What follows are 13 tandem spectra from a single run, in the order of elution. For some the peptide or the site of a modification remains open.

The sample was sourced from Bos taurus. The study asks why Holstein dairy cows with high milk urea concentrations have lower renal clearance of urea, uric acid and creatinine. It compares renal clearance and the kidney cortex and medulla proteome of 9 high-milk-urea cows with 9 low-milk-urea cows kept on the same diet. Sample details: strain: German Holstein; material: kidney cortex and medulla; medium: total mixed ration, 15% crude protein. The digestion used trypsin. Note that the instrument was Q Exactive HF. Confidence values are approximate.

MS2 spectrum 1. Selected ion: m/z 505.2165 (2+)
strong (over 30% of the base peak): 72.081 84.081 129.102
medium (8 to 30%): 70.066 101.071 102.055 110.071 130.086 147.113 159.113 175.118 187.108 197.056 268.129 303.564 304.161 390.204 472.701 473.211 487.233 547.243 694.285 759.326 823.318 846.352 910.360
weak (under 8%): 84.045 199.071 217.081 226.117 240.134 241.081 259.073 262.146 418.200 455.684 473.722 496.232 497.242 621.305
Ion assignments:
- y(1) +R, 175.12
- y(2) +E, 304.16
- y(3) +N, 418.20
- y(4) +E, 547.24
- y(5) +M(ox), 694.29
- y(6) +E, 823.32
- y(7) +S, 910.36
- y(7)(2+), 455.68
- b(2) +VS, 187.11
- y(6)-CH4SO, 759.33
- y(7)-CH4SO, 846.35
- a(2), 159.11
- V immonium, 72.08
- E-H2O immonium, 84.05
- E immonium, 102.06
Assignment: VSEM(ox)ENER (secure)
Theoretical neutral mass: 1008.4182 Da; Precursor error: +0.2 ppm; Backbone bonds with an ion: 7 of 7; Order not shown by the fragments: none

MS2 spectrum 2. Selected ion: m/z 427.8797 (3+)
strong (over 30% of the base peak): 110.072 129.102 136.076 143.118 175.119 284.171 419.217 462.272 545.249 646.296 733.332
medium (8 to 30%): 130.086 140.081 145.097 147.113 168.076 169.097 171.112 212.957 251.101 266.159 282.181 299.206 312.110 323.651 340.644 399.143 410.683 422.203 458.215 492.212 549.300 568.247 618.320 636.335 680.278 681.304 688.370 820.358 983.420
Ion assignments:
- y(1) +K, 147.11
- y(2) +H, 284.17
- y(3) +C(pam), 458.22
- y(4) +S, 545.25
- y(5) +T, 646.30
- y(5)(2+), 323.65
- y(6) +S, 733.33
- y(7) +S, 820.36
- y(7)(2+), 410.68
- y(8) +Y, 983.42
- y(8)(2+), 492.21
- b(3) +KGI, 299.21
- b(4) +Y, 462.27
- b(5) +S, 549.30
- b(6) +S, 636.34
- y(1)-H2O, 129.10
- y(1)-NH3, 130.09
- y(2)-H2O, 266.16
- b(2)-NH3, 169.10
- b(3)-NH3, 282.18
- b(6)-H2O, 618.32
- precursor-NH3(3+), 422.20
- int(GI-CO), 143.12
- int(GI), 171.11
- int(YS), 251.10
- int(C(pam)H), 312.11
- int(SC(pam)H), 399.14
- H immonium, 110.07
- Y immonium, 136.08
Assignment: KGIYSSTSC(pam)HK (secure)
Theoretical neutral mass: 1280.6183 Da; Precursor error: -0.8 ppm; Backbone bonds with an ion: 8 of 10; Order not shown by the fragments: K1-I3

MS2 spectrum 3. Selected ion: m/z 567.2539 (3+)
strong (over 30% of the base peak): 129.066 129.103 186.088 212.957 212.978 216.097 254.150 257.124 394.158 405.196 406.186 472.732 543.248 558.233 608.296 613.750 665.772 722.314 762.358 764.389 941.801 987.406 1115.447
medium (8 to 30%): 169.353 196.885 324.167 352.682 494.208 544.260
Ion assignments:
- y(3) +GC(pam)R, 406.19
- y(4) +H, 543.25
- y(6)(2+) +ED, 394.16
- y(8) +AE, 987.41
- y(8)(2+), 494.21
- y(10) +GA, 1115.45
- y(10)(2+), 558.23
- y(12)(2+) +SQ, 665.77
- y(13)(2+) +L, 722.31
- b(2) +AG, 129.07
- b(3) +Q, 257.12
- y(11)-NH3(2+), 613.75
- int(GQ), 186.09
- int(SQ), 216.10
Assignment: AGQLSQGAAEEDHGC(pam)R (secure)
Theoretical neutral mass: 1698.7380 Da; Precursor error: +1.1 ppm; Backbone bonds with an ion: 8 of 15; Order not shown by the fragments: A1-G2, S5-Q6, G7-A8, A9-E10, E11-D12, G14-R16

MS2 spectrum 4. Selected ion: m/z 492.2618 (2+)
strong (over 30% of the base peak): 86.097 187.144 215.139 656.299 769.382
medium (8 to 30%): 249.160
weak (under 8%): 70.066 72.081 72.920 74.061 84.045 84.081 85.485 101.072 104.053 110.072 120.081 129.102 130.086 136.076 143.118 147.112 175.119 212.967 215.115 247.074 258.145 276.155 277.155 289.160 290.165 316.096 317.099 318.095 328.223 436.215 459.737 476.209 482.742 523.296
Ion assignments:
- y(1) +K, 147.11
- y(2) +E, 276.16
- y(5) +DQH, 656.30
- y(6) +I, 769.38
- b(2) +TI, 215.14
- b(3) +I, 328.22
- y(1)-H2O, 129.10
- y(1)-NH3, 130.09
- y(2)-H2O, 258.15
- a(1), 74.06
- a(2), 187.14
- E-H2O immonium, 84.05
- K-NH3 immonium, 84.08
- L/I immonium, 86.10
- Q immonium, 101.07
- H immonium, 110.07
Assignment: TIIDQHEK (favoured); or TIIYGSSSR (outside chance)

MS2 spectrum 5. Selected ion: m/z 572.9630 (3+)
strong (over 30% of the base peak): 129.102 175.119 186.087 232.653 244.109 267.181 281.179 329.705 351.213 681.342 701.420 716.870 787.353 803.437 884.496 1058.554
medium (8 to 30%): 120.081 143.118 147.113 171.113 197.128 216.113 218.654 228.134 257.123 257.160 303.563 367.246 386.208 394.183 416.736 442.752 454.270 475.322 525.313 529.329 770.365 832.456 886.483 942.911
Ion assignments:
- y(1) +K, 147.11
- y(7), 770.37
- y(13)(2+), 681.34
- y(14)(2+) +A, 716.87
- b(3) +GGA, 186.09
- y(1)-H2O, 129.10
Assignment: GGAVAGNVAHILDSNHGK (probable)
Theoretical neutral mass: 1715.8703 Da; Precursor error: -1.8 ppm; Backbone bonds with an ion: 5 of 17; Order not shown by the fragments: G1-A3, G6-I11, L12-G17

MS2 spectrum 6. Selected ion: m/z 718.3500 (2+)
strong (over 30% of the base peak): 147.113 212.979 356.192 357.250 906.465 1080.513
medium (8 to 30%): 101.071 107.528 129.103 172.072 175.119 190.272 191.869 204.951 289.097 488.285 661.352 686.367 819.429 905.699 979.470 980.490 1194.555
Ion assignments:
- y(1) +K, 147.11
- y(3) +PI, 357.25
- y(4) +M, 488.29
- y(7) +TET, 819.43
- y(8) +S, 906.47
- y(9) +C(pam), 1080.51
- y(10) +N, 1194.56
- b(4), 356.19
- y(1)-H2O, 129.10
- a(2), 101.07
- int(NC(pam)), 289.10
Assignment: AGLNC(pam)STETMPIK (secure)
Theoretical neutral mass: 1434.6847 Da; Precursor error: +0.5 ppm; Backbone bonds with an ion: 7 of 12; Order not shown by the fragments: A1-L3, T7-T9, P11-I12

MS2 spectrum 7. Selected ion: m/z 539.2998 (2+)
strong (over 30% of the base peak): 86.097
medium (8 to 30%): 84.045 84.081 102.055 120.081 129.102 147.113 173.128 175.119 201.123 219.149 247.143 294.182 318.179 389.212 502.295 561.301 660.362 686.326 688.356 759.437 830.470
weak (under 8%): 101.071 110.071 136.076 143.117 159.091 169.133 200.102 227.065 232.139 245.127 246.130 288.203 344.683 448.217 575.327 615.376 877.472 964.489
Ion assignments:
- y(1) +K, 147.11
- y(4) +GGG, 318.18
- y(5) +A, 389.21
- y(6) +I, 502.30
- y(7) +L, 615.38
- y(9) +DF, 877.47
- y(10) +S, 964.49
- b(2) +LS, 201.12
- y(1)-H2O, 129.10
- a(2), 173.13
- K-NH3 immonium, 84.08
- L/I immonium, 86.10
- F immonium, 120.08
Assignment: LSDFLIAGGGK (secure)
Theoretical neutral mass: 1076.5866 Da; Precursor error: -1.4 ppm; Backbone bonds with an ion: 7 of 10; Order not shown by the fragments: D3-F4

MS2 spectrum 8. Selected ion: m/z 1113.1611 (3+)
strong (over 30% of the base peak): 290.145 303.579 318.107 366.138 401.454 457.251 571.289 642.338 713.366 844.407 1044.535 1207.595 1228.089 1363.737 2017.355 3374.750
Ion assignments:
- y(4), 457.25
- y(5) +N, 571.29
- y(6) +A, 642.34
- y(7) +A, 713.37
- y(8) +M, 844.41
- y(10) +TV, 1044.54
- y(11) +Y, 1207.60
Assignment: SDPSGTC(pam)SLHTAASTLEDDGNYTVMAANPQGR (uncertain)

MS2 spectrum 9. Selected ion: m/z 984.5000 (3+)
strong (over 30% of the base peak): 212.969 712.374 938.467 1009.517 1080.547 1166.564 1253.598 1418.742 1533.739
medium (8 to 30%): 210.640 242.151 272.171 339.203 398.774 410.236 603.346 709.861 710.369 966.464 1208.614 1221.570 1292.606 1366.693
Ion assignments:
- y(2) +PR, 272.17
- y(7), 712.37
- y(9) +PE, 938.47
- y(10) +A, 1009.52
- y(11) +A, 1080.55
- y(12) +Q, 1208.61
- y(14) +PL, 1418.74
- y(14)(2+), 709.86
- b(12), 1221.57
- b(13) +A, 1292.61
- b(15) +LQ, 1533.74
- int(LQ), 242.15
- int(LQP), 339.20
- int(ALQP), 410.24
Assignment: TPHLDLEDGSGVALQPLQAAPEPGAQSPR (probable)
Theoretical neutral mass: 2950.4785 Da; Precursor error: -0.1 ppm; Backbone bonds with an ion: 9 of 28; Order not shown by the fragments: T1-V12, L14-Q15, P16-L17, P21-E22, P23-S27, P28-R29

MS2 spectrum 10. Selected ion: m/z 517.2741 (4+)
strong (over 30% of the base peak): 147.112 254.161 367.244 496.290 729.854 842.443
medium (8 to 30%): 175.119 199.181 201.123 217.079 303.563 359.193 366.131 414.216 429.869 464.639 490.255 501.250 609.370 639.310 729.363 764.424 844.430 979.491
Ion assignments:
- y(1) +K, 147.11
- y(3) +PD, 359.19
- y(7), 842.44
- y(8) +H, 979.49
- y(8)(2+), 490.26
- y(12)(2+), 729.36
- b(2) +RP, 254.16
- b(3) +I, 367.24
- b(4) +E, 496.29
- b(5) +L, 609.37
- b(3)-H2O(2+), 175.12
- int(LS), 201.12
- int(SDY), 366.13
- int(YIH), 414.22
Assignment: RPIELSDYIHPVC(pam)LPDK (secure)
Theoretical neutral mass: 2065.0666 Da; Precursor error: +0.3 ppm; Backbone bonds with an ion: 8 of 16; Order not shown by the fragments: R1-P2, S6-I9, P11-L14, P15-D16

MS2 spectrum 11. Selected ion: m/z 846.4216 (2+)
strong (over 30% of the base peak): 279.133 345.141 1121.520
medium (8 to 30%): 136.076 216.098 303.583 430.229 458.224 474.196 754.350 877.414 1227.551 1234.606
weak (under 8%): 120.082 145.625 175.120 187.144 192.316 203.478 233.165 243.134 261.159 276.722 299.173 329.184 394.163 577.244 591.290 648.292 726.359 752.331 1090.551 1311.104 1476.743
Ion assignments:
- y(1) +R, 175.12
- y(7), 877.41
- y(9) +PF, 1121.52
- y(10) +I, 1234.61
- y(12) +EI, 1476.74
- b(2) +SQ, 216.10
- b(3) +E, 345.14
- b(4) +I, 458.22
- y(5)-H2O, 648.29
- a(4), 430.23
- int(EI), 243.13
- F immonium, 120.08
Assignment: SQEIIPFPNTQMMR (probable)
Theoretical neutral mass: 1690.8171 Da; Precursor error: +6.8 ppm; Backbone bonds with an ion: 6 of 13; Order not shown by the fragments: S1-Q2, P6-F7, P8-M13

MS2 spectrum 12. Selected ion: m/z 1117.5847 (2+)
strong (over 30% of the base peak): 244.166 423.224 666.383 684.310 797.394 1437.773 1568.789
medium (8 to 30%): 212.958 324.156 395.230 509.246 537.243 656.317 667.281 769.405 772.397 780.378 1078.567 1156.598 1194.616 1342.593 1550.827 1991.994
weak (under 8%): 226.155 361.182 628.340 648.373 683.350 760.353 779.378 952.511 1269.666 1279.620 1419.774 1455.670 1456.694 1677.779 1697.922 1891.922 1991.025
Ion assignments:
- y(2) +PK, 244.17
- y(6), 666.38
- y(10), 952.51
- y(12) +GF, 1156.60
- y(13) +L, 1269.67
- y(15) +PA, 1437.77
- y(17) +FI, 1697.92
- b(5), 537.24
- b(6) +F, 684.31
- b(7) +I, 797.39
- b(10) +PAL, 1078.57
- b(16), 1568.79
- b(19) +PPE, 1891.92
- b(20) +V, 1991.03
- y(2)-H2O, 226.16
- y(6)-H2O, 648.37
- y(15)-H2O, 1419.77
- b(6)-NH3, 667.28
- b(7)-H2O, 779.38
- b(7)-NH3, 780.38
- a(5), 509.25
- a(6), 656.32
- int(PPE), 324.16
- int(PPEV), 423.22
Assignment: LNDGHFIPALGFGTGAPPEVPK (probable)
Theoretical neutral mass: 2233.1532 Da; Precursor error: +0.8 ppm; Backbone bonds with an ion: 9 of 21; Order not shown by the fragments: L1-H5, P8-A9, G11-F12, G13-A16, P17-E19, P21-K22

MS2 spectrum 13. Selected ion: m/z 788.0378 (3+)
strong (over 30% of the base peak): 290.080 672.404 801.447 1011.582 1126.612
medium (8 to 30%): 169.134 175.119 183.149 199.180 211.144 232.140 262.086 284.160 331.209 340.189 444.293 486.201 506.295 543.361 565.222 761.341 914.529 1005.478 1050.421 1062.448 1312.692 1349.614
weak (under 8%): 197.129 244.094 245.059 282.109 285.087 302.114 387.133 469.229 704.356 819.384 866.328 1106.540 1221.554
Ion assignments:
- y(1) +R, 175.12
- y(2) +G, 232.14
- y(3) +V, 331.21
- y(4) +I, 444.29
- y(5) +V, 543.36
- y(6) +E, 672.40
- y(7) +E, 801.45
- y(8) +L, 914.53
- y(9) +P, 1011.58
- y(9)(2+), 506.30
- y(10) +D, 1126.61
- y(11) +W, 1312.69
- b(2) +DC(pam), 290.08
- b(3) +P, 387.13
- b(4) +V, 486.20
- b(9), 1050.42
- a(2), 262.09
- int(PV-CO), 169.13
- int(PL-CO), 183.15
- int(PV), 197.13
- int(PL), 211.14
- int(NE), 244.09
- int(PVS), 284.16
- int(WD), 302.11
- int(PLE), 340.19
- int(PLEE), 469.23
Assignment: DC(pam)PVSSFNEWDPLEEVIVGR (secure)
Theoretical neutral mass: 2361.0947 Da; Precursor error: -1.3 ppm; Backbone bonds with an ion: 14 of 19; Order not shown by the fragments: D1-C2, S5-E9